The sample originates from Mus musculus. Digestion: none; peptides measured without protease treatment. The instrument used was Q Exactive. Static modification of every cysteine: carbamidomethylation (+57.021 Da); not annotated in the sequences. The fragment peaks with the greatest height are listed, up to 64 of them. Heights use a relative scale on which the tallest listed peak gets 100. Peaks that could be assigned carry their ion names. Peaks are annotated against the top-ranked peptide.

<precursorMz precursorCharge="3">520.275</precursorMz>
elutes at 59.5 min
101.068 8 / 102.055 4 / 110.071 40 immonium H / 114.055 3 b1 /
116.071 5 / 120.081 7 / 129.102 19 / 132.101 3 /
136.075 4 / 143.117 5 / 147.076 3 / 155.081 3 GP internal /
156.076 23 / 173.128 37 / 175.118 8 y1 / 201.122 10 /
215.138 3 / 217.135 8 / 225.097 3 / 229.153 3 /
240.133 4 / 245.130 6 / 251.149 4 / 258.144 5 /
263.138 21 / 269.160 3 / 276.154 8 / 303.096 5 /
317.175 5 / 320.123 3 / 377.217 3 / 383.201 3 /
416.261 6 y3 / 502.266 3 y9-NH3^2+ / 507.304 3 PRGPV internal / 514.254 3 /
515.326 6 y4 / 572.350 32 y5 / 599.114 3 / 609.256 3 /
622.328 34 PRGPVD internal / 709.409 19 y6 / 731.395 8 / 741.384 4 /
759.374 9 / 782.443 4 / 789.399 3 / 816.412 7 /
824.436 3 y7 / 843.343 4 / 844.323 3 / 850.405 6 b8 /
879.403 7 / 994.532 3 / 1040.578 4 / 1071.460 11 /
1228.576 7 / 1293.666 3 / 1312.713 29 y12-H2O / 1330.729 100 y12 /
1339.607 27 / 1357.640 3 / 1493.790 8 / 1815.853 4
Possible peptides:
1. [+42.0106]-ADPRGPVDHGVQIR (99%)
Modifications: acetylation on the N-terminus | Cleavages seen: 8 of 13 | Protein match: Cingulin (Cgn, P59242) | Position in protein: 2-15 | Taxon: Mus musculus | Observed mass: 1557.803 Da